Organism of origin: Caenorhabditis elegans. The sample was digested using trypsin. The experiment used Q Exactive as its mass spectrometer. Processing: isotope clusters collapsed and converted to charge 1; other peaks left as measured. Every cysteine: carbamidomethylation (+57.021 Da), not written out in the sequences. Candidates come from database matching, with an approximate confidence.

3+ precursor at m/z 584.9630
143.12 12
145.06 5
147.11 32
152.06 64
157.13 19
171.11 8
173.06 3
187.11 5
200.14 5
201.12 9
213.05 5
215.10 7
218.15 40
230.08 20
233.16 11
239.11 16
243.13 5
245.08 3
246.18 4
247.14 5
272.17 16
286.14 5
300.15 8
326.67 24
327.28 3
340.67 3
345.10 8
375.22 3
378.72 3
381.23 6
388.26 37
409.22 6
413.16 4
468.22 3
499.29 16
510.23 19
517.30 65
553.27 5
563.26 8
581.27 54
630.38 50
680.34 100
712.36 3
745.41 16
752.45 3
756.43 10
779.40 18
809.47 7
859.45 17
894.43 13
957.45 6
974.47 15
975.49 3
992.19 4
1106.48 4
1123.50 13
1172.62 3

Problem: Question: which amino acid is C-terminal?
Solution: K (lysine).

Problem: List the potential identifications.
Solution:
1. N(deam)GVTHAVVDNDLEGIAK: confident

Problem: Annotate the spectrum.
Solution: int AV-CO at 143.12 | a2 at 145.06 | y1 at 147.11 | int AV at 171.11 | b2 at 173.06 | int VD-CO at 187.11 | y2-H2O at 200.14 | y2-NH3 at 201.12 | int VD at 215.10 | y2 at 218.15 | int DN at 230.08 | int TH at 239.11 | int LE at 243.13 | int LEG at 300.15 | b7++ at 340.67 | int DND at 345.10 | y4 at 388.26 | int VTHA at 409.22 | y5-H2O at 499.29 | b5 at 510.23 | y5 at 517.30 | a6 at 553.27 | b6-H2O at 563.26 | b6 at 581.27 | y6 at 630.38 | b7 at 680.34 | y7 at 745.41 | b8 at 779.40 | y8 at 859.45 | b9 at 894.43 | y9-NH3 at 957.45 | y9 at 974.47 | b11-NH3 at 1106.48 | b11 at 1123.50 | y11 at 1172.62

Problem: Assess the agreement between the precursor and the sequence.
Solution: The m/z should be 584.9636 in theory, so the error is -1.0 ppm.